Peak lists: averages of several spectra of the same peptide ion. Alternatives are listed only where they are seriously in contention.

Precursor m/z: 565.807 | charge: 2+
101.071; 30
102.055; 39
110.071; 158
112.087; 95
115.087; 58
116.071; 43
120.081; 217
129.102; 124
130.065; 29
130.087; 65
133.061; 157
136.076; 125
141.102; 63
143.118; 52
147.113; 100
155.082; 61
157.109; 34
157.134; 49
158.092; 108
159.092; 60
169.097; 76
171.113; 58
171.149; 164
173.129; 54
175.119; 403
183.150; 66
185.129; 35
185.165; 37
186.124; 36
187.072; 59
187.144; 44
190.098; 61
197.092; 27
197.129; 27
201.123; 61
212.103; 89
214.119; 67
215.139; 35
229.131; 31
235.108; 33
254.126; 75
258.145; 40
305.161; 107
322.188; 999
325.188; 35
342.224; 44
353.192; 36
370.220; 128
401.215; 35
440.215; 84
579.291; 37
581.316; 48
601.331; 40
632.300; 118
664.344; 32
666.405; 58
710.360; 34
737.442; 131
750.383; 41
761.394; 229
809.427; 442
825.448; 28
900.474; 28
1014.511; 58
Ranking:
1. VNRPNLDFR, probability 99%
Mods: none; Elemental formula: C49H79N17O14; Calculated mass: 1129.5992 Da; Matched intensity: 55%
What each peak is: 175.119 y1; 322.188 y2; 664.344 y5; 761.394 y6; 214.119 b2; 370.220 b3; 581.316 b5; 809.427 b7; 157.109 y1-18; 158.092 y1-17; 305.161 y2-17; 900.474 y7-17; 1014.511 y8-17; 197.092 b2-17; 353.192 b3-17; 186.124 a2; 342.224 a3; 212.103 PN internal; 325.188 PNL internal; 440.215 PNLD internal; 112.087 immonium R-17; 120.081 immonium F

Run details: The sample analysed here came from Escherichia coli. Fragmentation technique: HCD.